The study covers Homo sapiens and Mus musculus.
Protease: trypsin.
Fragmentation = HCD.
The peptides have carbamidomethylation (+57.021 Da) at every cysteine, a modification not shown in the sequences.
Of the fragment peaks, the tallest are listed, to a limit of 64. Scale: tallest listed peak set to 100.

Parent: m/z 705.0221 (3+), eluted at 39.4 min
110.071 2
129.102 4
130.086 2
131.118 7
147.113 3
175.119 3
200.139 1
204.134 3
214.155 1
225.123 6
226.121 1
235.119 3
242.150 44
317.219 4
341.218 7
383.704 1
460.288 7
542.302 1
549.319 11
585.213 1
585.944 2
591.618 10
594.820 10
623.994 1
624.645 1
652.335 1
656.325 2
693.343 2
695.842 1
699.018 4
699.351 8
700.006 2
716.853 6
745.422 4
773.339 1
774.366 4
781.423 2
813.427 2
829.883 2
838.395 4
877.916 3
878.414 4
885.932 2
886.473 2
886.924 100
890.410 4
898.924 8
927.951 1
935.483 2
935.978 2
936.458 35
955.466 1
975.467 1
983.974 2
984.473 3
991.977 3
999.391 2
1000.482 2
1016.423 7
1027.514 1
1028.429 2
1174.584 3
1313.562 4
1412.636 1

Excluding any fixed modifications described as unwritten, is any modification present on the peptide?
No modifications to list.

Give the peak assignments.
y1 = 175.119, a2 = 214.155, b2-17 = 225.123, b2 = 242.150, b3 = 341.218, y4 = 460.288, internal-PQDED = 585.213, y16^3 = 591.618, y11^2 = 594.820, y17^3 = 624.645, y12^2 = 652.335, parent-18^3 = 699.018, parent-17^3 = 699.351, y13^2 = 716.853, y7 = 745.422, y14^2 = 774.366, y15-17^2 = 829.883, y15^2 = 838.395, y16-18^2 = 877.916, y16-17^2 = 878.414, y16^2 = 886.924, y17-17^2 = 927.951, y17^2 = 936.458, y18-17^2 = 991.977, y18^2 = 1000.482

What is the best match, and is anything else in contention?
IQVPQDEDARTDAVDSVVR [0.99]